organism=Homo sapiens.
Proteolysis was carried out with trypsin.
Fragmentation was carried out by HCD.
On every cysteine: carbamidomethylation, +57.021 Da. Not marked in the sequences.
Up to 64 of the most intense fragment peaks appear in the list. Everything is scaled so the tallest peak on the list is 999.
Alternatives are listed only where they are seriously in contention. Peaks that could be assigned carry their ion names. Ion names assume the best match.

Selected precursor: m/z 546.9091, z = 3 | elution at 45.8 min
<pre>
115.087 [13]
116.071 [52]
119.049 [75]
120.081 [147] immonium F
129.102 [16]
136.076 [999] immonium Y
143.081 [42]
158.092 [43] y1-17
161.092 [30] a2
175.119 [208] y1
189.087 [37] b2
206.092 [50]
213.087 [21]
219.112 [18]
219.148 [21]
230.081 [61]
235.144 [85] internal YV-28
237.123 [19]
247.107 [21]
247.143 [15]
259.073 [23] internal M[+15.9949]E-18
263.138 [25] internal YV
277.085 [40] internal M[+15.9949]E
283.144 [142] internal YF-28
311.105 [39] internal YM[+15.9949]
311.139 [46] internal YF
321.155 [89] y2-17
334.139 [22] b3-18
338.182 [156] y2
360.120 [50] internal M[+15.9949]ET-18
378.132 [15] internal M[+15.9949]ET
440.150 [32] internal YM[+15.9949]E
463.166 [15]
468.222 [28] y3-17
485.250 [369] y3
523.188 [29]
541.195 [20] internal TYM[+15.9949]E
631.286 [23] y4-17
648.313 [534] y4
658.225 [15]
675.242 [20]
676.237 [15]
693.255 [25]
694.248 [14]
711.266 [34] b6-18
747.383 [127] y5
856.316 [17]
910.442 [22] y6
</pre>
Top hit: STYM[+15.9949]ETYVYFYR
Match confidence: confident
Close rivals: none in contention
Chemical formula: C77H103N15O23S
Bonds covered: 7 of 11
From protein: Deoxyribonuclease-1-like 1 (DNASE1L1, P49184)
Protein positions: 93-104
Protein's organism: Homo sapiens
Neutral mass: 1637.705 Da
Residues the ladder does not order: S1-T2, Y3-T6